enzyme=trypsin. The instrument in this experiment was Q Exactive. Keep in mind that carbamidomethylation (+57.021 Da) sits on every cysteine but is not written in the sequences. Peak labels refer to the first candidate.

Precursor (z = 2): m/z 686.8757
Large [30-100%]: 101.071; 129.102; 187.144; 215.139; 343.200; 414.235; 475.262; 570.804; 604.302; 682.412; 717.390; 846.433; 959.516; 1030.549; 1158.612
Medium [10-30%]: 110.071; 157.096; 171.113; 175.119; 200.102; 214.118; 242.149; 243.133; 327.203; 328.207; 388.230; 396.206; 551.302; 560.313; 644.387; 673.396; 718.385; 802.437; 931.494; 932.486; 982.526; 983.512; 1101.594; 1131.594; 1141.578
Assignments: [(101.071, "imm Q"), (129.102, "internal GV-CO"), (157.096, "internal GV"), (175.119, "y(1)"), (187.144, "a(2)"), (200.102, "internal QA"), (214.118, "internal GVG"), (215.139, "b(2)"), (242.149, "internal LQ"), (243.133, "internal IE"), (343.200, "b(3)"), (388.230, "y(4)"), (414.235, "b(4)"), (475.262, "y(5)"), (570.804, "y(11)-H2O++"), (604.302, "y(6)"), (717.390, "y(7)"), (846.433, "y(8)"), (959.516, "y(9)"), (1030.549, "y(10)"), (1141.578, "y(11)-NH3"), (1158.612, "y(11)")]
Best candidate: TLQAIELESGVGR (confidence 99%)
Mods: none | Formula: C58H101N17O21 | Calculated monoisotopic mass: 1371.7358 Da | Precursor error: +0.8 ppm | Bonds covered: 9 of 12 | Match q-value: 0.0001 | Observed mass: 1371.737 Da